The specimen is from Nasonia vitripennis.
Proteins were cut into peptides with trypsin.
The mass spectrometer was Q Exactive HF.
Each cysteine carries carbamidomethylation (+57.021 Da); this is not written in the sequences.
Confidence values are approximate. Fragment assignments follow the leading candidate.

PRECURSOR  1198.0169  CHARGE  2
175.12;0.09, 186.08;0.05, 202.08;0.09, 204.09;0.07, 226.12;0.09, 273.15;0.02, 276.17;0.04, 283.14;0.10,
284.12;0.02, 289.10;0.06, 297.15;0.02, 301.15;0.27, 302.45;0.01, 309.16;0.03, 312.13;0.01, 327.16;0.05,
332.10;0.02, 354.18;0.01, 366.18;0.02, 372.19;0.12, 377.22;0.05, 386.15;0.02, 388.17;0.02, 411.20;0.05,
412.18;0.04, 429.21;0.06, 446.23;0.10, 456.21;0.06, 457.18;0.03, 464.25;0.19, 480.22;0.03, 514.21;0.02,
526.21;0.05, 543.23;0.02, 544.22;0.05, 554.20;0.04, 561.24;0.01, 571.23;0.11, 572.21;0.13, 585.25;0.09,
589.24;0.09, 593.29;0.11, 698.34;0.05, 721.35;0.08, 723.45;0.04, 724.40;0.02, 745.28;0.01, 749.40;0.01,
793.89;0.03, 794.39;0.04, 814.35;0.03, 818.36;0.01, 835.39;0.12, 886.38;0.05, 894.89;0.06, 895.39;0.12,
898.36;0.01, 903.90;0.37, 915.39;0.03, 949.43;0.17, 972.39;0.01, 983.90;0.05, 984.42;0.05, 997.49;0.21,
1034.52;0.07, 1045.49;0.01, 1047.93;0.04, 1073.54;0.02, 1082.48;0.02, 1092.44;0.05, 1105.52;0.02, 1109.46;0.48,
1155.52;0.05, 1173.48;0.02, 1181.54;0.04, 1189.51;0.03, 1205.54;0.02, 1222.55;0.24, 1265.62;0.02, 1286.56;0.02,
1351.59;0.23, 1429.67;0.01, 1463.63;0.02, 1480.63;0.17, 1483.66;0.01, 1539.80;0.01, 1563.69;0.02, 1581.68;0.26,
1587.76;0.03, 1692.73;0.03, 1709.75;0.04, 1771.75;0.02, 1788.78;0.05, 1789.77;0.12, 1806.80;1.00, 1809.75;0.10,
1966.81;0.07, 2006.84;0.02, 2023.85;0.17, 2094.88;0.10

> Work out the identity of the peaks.
175.12: y1
276.17: y2
377.22: y3
464.25: y4
593.29: y5
721.35: y6
835.39: y7
949.43: y8
1109.46: y9
1222.55: y10
1351.59: y11
1480.63: y12
1581.68: y13
1709.75: y14
1806.80: y15
903.90: y15^2
1966.81: y16
983.90: y16^2
2023.85: y17
2094.88: y18
1047.93: y18^2
202.08: b2
301.15: b3
372.19: b4
429.21: b5
589.24: b6
814.35: b8
915.39: b9
1173.48: b11
1286.56: b12
446.23: y4-H2O
818.36: y7-NH3
1092.44: y9-NH3
1563.69: y13-H2O
1692.73: y14-NH3
1788.78: y15-H2O
1789.77: y15-NH3
894.89: y15-H2O^2
895.39: y15-NH3^2
2006.84: y17-NH3
283.14: b3-H2O
284.12: b3-NH3
354.18: b4-H2O
411.20: b5-H2O
412.18: b5-NH3
571.23: b6-H2O
572.21: b6-NH3
898.36: b9-NH3
273.15: a3
561.24: a6
1189.51: prec-NH3^2
226.12: int(PQ)
289.10: int(AGC)
309.16: int(PQT-H2O)
327.16: int(PQT)
386.15: int(CPQ)
388.17: int(ICN)
456.21: int(PQTE)
585.25: int(PQTEE)
698.34: int(PQTEEI)

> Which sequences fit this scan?
NSVAGCPQTEEICNNQESTTR
Confidence: 99%